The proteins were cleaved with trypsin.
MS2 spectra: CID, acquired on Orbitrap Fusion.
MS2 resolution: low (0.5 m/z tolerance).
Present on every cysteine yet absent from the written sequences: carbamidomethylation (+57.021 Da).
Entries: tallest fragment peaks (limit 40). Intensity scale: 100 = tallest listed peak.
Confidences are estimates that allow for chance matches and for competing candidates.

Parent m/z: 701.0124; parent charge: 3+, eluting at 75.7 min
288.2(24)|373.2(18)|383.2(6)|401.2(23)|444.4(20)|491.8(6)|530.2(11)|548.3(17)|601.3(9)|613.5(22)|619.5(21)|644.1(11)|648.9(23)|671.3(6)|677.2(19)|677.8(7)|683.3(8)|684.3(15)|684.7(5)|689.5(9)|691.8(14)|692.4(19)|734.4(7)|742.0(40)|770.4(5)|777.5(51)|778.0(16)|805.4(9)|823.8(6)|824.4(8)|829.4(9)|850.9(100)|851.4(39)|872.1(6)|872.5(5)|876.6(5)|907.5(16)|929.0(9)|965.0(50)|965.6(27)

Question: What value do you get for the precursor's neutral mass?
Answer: 2100.015 Da, from (m/z − 1.00728) × 3.

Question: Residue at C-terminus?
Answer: Arginine, i.e. R.

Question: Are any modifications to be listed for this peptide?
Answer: No, there is none to report.

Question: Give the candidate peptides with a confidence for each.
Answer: TADIFADAADQGGSHTVVVAR
Chance of being right: 99%
Other contenders: n/a

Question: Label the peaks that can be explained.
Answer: 850.9 (y17^2) | 777.5 (y16^2) | 965.0 (y19^2) | 742.0 (y15^2) | 288.2 (b3) | 401.2 (b4) | 648.9 (y13^2) | 613.5 (y12^2) | 444.4 (y4) | 373.2 (a4) | 548.3 (b5) | 907.5 (y18^2 or y9-18) | 684.3 (y14^2) | 644.1 (y19^3) | 530.2 (b5-18) | 805.4 (b8) | 829.4 (b17^2) | 601.3 (b6-18) | 734.4 (b7) | 491.8 (y10^2) | 383.2 (b4-18) | 876.6 (b9)